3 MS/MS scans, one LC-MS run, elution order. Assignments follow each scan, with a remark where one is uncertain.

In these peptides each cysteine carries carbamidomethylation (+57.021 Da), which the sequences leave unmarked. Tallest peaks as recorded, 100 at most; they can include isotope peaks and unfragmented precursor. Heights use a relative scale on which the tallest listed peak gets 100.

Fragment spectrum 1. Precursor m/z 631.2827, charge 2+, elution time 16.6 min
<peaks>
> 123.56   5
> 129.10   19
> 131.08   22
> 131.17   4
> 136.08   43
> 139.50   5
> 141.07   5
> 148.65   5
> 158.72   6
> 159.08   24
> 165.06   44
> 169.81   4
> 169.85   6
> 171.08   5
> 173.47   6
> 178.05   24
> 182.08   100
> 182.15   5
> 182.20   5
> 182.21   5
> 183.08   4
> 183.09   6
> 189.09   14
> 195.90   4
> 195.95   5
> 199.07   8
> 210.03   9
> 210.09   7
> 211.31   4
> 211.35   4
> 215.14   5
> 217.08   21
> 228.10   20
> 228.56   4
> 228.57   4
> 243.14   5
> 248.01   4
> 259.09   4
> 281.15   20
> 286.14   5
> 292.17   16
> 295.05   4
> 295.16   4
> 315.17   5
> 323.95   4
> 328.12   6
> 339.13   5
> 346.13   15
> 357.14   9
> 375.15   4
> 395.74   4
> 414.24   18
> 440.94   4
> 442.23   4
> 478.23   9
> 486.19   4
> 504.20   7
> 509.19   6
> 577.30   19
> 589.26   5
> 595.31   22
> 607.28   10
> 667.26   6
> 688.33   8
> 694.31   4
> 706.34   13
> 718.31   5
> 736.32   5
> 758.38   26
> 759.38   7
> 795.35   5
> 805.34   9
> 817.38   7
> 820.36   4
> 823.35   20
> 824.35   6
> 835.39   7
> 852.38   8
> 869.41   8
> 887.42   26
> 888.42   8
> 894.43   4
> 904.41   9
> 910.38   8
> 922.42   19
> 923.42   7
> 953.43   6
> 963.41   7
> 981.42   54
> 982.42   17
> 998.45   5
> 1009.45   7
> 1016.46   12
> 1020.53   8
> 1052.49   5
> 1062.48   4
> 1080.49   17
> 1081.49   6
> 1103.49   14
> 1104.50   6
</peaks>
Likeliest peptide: NMEIFEGMYK
Certainty: outside chance, 30%
Precursor neutral mass: 1260.551 Da
Assignments: y7 887.42 | y8 1016.46 | y1-H2O 129.10 | y2-H2O 292.17 | y7-H2O 869.41 | y8-H2O 998.45 | imm Y 136.08 | y7 isotope 888.42

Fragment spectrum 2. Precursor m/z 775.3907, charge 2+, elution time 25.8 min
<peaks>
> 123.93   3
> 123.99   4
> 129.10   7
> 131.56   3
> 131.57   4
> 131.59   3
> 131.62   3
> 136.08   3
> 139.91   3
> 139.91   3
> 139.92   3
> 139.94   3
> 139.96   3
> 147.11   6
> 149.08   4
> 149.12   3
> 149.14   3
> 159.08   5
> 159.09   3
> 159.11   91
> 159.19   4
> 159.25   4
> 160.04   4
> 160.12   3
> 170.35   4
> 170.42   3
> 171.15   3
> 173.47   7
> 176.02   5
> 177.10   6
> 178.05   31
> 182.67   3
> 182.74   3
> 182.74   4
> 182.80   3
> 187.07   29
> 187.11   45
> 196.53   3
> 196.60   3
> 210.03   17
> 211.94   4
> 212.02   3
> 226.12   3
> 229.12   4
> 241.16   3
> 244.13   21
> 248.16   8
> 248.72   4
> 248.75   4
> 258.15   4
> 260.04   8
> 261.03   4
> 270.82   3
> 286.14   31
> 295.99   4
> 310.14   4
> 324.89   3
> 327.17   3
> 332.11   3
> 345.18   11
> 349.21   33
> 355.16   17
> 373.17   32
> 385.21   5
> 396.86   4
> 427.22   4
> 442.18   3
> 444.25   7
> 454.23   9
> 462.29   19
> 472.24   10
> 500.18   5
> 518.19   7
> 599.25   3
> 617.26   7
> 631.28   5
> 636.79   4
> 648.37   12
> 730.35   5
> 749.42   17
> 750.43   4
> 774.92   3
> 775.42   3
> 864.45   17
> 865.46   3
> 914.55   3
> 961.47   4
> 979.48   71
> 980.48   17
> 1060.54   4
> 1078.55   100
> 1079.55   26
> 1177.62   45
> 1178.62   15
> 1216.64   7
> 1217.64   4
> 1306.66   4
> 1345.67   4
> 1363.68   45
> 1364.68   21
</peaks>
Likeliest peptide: unknown
Precursor neutral mass: 1548.767 Da

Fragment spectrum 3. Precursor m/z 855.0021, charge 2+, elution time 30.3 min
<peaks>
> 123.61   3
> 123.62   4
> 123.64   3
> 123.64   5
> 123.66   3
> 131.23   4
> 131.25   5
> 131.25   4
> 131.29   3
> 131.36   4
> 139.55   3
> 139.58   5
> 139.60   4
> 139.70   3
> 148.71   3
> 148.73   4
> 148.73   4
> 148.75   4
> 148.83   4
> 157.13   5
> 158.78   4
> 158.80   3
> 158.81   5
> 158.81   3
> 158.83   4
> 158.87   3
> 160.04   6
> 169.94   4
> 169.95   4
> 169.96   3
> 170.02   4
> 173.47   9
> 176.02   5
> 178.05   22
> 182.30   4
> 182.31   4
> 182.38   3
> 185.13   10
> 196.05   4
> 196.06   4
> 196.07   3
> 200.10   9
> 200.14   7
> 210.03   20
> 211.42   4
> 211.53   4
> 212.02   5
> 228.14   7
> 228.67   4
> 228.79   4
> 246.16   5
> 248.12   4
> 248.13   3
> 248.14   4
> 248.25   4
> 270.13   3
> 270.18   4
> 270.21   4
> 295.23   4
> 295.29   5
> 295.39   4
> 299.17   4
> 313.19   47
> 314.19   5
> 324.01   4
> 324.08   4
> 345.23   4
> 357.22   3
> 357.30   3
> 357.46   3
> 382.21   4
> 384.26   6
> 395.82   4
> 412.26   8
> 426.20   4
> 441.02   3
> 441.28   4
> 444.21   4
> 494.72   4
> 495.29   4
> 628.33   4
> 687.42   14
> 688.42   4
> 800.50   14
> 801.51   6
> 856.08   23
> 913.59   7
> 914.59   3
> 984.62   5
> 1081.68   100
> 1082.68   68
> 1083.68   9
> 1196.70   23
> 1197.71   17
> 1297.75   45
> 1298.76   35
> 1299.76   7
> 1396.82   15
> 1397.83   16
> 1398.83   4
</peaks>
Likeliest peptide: unassigned
Precursor neutral mass: 1707.990 Da

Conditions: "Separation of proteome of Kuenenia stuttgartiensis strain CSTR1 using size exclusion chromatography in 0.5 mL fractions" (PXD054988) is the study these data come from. Material from Candidatus Kuenenia stuttgartensis was analysed. Cell extract of the anammox bacterium Kuenenia stuttgartiensis strain CSTR1 was separated by size exclusion chromatography into 0.5 mL fractions. Each fraction and the crude extract were analysed by shotgun proteomics to map protein elution profiles. The enzyme used for digestion was trypsin. MS instrument: Orbitrap Fusion | fragmentation: HCD.